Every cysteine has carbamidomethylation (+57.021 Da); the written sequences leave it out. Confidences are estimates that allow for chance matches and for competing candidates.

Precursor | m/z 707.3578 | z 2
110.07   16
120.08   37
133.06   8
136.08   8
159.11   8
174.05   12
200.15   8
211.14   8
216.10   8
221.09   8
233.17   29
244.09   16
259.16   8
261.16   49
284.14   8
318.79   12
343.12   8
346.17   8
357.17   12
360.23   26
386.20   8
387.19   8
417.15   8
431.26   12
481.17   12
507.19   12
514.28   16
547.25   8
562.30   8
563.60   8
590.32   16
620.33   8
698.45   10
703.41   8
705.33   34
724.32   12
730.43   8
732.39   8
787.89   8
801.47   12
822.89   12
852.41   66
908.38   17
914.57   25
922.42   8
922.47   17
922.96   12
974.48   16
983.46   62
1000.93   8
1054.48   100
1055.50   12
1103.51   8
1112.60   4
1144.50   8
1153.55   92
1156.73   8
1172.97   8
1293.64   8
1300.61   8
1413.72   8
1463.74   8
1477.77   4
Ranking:
- LFVAMFDSLNEK [very high, 99%]
Molecular formula: C65H100N14O19S; Theoretical neutral mass: 1412.7010 Da; Matched intensity: 55%; Backbone bonds with an ion: 7 of 11; Order not shown by the fragments: S8-K12
Fragment assignments: 590.32 y5 | 705.33 y6 | 852.41 y7 | 983.46 y8 | 1054.48 y9 | 1153.55 y10 | 1300.61 y11 | 261.16 b2 | 360.23 b3 | 431.26 b4 | 562.30 b5 | 233.17 a2 | 244.09 internal NE | 357.17 internal LNE | 481.17 internal MFDS | 120.08 imm(F)

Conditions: Sample origin: Actinidia chinensis. Recorded for this sample: material: extracellular vesicles from pollen; treatment: germinated pollen; medium: germination medium (10% sucrose, boric acid, calcium nitrate). Peptides were generated by digestion with trypsin. For these measurements the instrument was TripleTOF 6600.